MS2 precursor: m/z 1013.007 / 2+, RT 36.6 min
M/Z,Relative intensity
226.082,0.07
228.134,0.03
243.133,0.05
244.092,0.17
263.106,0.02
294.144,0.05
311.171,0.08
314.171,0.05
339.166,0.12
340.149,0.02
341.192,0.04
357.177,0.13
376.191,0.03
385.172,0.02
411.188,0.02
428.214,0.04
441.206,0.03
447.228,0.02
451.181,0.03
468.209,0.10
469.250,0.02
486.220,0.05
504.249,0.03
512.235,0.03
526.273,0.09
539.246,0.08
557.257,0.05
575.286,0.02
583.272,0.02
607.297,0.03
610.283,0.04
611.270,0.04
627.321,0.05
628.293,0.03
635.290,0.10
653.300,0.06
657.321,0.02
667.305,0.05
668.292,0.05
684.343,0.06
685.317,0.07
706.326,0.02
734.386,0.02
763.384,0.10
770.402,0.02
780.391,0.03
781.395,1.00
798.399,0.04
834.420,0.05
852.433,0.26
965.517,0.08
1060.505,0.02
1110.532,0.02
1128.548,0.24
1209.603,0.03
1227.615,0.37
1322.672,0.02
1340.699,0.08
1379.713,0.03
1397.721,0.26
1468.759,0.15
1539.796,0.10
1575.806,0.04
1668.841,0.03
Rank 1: ENLEAAGIVM[+31.9898]LAPGTGQGHK
Posterior probability: 0.90
Modified residues: dioxidation on M10
Formula: C85H141N25O30S
Calculated monoisotopic mass: 2023.9997 Da
Bonds covered: 16 of 19
Precursor neutral mass: 2023.999 Da
Assigned peaks: 341.192 [y3+]; 469.250 [y4+]; 526.273 [y5+]; 627.321 [y6+]; 684.343 [y7+]; 781.395 [y8+]; 852.433 [y9+]; 965.517 [y10+]; 1128.548 [y11+]; 1227.615 [y12+]; 1340.699 [y13+]; 1397.721 [y14+]; 1468.759 [y15+]; 1539.796 [y16+]; 770.402 [y16++]; 1668.841 [y17+]; 244.092 [b2+]; 357.177 [b3+]; 486.220 [b4+]; 557.257 [b5+]; 628.293 [b6+]; 685.317 [b7+]; 798.399 [b8+]; 1060.505 [b10+]; 763.384 [y8-H2O+]; 834.420 [y9-H2O+]; 1110.532 [y11-H2O+]; 1209.603 [y12-H2O+]; 1379.713 [y14-H2O+]; 226.082 [b2-H2O+]; 339.166 [b3-H2O+]; 340.149 [b3-NH3+]; 468.209 [b4-H2O+]; 539.246 [b5-H2O+]; 610.283 [b6-H2O+]; 611.270 [b6-NH3+]; 667.305 [b7-H2O+]; 668.292 [b7-NH3+]; 780.391 [b8-H2O+]; 657.321 [a7+]; 228.134 [internal NL]; 243.133 [internal LE]; 263.106 [internal VM[+31.9898]]; 314.171 [internal LEA]; 376.191 [internal IVM[+31.9898]]; 428.214 [internal NLEA]; 441.206 [internal PGTGQ]; 447.228 [internal VM[+31.9898]LA]

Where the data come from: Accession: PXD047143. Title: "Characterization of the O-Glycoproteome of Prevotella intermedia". Organism(s): Prevotella intermedia ATCC 25611 = DSM 20706. Conditions of this sample: strain: ATCC 25611. Digestion protease: trypsin. Spectra from Orbitrap Fusion Lumos.